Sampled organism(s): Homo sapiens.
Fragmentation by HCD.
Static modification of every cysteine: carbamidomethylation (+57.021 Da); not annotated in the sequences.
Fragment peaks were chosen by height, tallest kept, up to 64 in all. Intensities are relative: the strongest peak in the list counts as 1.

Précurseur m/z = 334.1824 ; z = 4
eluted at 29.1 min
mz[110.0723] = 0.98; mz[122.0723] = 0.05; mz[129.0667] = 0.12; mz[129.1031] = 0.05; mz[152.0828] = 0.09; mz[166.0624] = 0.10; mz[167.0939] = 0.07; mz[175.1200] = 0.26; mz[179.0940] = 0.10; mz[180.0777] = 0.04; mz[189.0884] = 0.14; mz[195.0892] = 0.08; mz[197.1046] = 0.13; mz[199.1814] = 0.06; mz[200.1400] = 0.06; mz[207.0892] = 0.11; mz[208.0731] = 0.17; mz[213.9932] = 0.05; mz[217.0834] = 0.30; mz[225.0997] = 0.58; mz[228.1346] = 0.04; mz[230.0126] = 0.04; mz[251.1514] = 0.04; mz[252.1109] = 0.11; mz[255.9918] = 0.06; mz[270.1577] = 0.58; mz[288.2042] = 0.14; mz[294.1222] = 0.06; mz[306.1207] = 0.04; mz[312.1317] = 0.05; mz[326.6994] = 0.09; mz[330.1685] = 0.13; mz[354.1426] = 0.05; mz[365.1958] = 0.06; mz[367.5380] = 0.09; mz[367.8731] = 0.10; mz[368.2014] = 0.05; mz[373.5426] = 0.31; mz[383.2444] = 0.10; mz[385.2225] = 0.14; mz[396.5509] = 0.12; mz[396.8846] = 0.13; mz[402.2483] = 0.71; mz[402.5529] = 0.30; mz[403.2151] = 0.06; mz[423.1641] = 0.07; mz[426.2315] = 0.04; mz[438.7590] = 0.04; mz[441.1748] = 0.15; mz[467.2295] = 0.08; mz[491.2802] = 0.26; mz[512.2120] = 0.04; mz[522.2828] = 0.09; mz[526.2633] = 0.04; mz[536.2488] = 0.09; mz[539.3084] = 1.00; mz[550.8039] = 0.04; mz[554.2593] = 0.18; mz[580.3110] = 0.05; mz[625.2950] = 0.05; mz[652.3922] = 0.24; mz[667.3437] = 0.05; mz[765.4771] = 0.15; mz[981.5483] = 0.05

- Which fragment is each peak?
  y1 +R 175.1200
y2 +L 288.2042
y3 +N 402.2483
y4 +H 539.3084
y4++ 270.1577
y5 +I 652.3922
y5++ 326.6994
y6 +L 765.4771
y6++ 383.2444
y8 +SE 981.5483
y8++ 491.2802
y9+++ +H 373.5426
y10+++ +S 402.5529
y11+++ +A 426.2315
b2 +GA 129.0667
y3-NH3 385.2225
y4-NH3 522.2828
y7-H2O++ 438.7590
y9-H2O++ 550.8039
int(SE-CO) 189.0884
int(SH-CO) 197.1046
int(NL-CO) 200.1400
int(SH-H2O) 207.0892
int(SE) 217.0834
int(SH) 225.0997
int(NL) 228.1346
int(IH) 251.1514
int(HN) 252.1109
int(SHS-H2O) 294.1222
int(SHS) 312.1317
int(SEL) 330.1685
int(HSE) 354.1426
int(IHN) 365.1958
int(SHSE) 441.1748
int(HSEL) 467.2295
imm H 110.0723

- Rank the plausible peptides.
  - GASHSELIHNLR, 99%

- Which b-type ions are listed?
  b2.

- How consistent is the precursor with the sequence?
  The error is +8.0 ppm relative to the theoretical m/z of 334.1797.

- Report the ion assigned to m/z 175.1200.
  What appears at m/z 175.1200 is y1, namely the last residue (R), charge 1+.